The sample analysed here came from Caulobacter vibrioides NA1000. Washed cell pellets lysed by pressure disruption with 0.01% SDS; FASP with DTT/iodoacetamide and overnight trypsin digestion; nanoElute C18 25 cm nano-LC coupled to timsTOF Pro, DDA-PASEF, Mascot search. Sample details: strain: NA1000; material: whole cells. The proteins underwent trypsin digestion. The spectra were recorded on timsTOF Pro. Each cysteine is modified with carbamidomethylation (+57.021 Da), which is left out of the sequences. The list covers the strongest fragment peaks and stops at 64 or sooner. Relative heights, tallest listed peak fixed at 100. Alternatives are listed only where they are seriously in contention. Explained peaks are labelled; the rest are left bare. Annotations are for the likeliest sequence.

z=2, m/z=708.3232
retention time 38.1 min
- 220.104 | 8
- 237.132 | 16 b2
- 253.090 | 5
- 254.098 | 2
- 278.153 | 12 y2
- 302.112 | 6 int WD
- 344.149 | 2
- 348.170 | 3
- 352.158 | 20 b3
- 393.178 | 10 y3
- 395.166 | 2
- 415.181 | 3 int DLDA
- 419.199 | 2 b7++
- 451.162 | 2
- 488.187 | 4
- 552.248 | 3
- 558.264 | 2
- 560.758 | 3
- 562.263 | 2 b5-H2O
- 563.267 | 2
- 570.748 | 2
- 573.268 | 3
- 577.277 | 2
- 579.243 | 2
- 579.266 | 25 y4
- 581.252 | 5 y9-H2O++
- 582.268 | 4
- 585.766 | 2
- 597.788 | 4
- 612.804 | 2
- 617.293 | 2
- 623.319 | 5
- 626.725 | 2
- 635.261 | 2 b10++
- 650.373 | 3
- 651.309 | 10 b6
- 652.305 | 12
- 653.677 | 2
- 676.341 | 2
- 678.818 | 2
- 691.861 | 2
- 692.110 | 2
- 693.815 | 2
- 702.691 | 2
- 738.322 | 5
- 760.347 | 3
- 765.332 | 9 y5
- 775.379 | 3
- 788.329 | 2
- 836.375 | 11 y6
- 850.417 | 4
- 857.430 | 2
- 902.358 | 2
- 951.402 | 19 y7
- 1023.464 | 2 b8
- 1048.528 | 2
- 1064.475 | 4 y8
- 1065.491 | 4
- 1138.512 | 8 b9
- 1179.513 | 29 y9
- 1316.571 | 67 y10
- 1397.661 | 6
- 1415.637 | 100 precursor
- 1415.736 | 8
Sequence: VHDLDAWWDMK
Probability correct: 99%
Not ruled out: none in contention
Modified residues: none
Calculated mass: 1414.6340 Da
Precursor mass error: -1.5 ppm
Explained intensity: 72%
Cleavages seen: 10 of 10
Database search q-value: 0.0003
Protein: Quinol cytochrome oxidase polypeptide I (qoxB, A0A0H3C8Y3)
Residues: 566-576
Species: Caulobacter vibrioides
Termini: one end was not made by the enzyme